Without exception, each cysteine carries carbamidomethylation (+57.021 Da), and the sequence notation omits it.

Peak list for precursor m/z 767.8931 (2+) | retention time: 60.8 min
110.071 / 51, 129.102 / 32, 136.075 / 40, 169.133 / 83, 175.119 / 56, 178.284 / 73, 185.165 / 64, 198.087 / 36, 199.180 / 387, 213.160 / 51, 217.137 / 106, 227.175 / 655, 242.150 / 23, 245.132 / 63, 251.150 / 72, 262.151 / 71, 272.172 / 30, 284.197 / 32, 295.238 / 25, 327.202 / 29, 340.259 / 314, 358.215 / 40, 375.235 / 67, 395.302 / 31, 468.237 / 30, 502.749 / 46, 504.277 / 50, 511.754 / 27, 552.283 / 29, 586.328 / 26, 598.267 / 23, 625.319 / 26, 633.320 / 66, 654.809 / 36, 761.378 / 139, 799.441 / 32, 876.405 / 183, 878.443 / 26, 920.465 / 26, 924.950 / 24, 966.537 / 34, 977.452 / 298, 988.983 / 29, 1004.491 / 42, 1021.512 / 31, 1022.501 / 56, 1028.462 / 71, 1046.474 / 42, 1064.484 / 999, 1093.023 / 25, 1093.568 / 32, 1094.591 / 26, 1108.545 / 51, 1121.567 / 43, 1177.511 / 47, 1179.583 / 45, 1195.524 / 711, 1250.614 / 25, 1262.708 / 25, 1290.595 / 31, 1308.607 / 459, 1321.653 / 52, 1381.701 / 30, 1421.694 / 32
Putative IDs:
* LLLMSTDQEELSR, 99%
Molecular formula: C64H111N17O24S
Precursor mass error: +0.5 ppm
Cleavages seen: 12 of 12
Protein's organism: Homo sapiens
Residues whose order the peaks leave open: none
Peak annotations: y(1) (175.119), a(2) (199.180), internal LM-CO (217.137), b(2) (227.175), internal LM (245.132), y(2) (262.151), b(3) (340.259), internal LLM (358.215), y(3) (375.235), y(4) (504.277), y(10)^2 (598.267), y(5) (633.320), y(11)^2 (654.809), y(6) (761.378), y(7) (876.405), y(8) (977.452), y(9)-H2O (1046.474), y(9) (1064.484), y(10)-H2O (1177.511), y(10) (1195.524), y(11)-H2O (1290.595), y(11) (1308.607), y(12) (1421.694)

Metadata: In terms of species, the sample is from Homo sapiens. The study asks how the lysosomal protein TMEM55B coordinates cellular responses to oxidative stress. GFP-tagged TMEM55B (wild type or the PPXY-motif mutant P66A) was immunoprecipitated from U2OS cells treated with or without sodium arsenite, and the interactors and ubiquitination sites of TMEM55B were identified by mass spectrometry. Experimental condition: strain: U2OS; material: cells; genotype: overexpression of TMEM55B-GFP; extract: GFP immunoprecipitation, gel bands. Proteins were cut into peptides with trypsin. Spectra were recorded on Orbitrap Fusion Lumos using HCD fragmentation.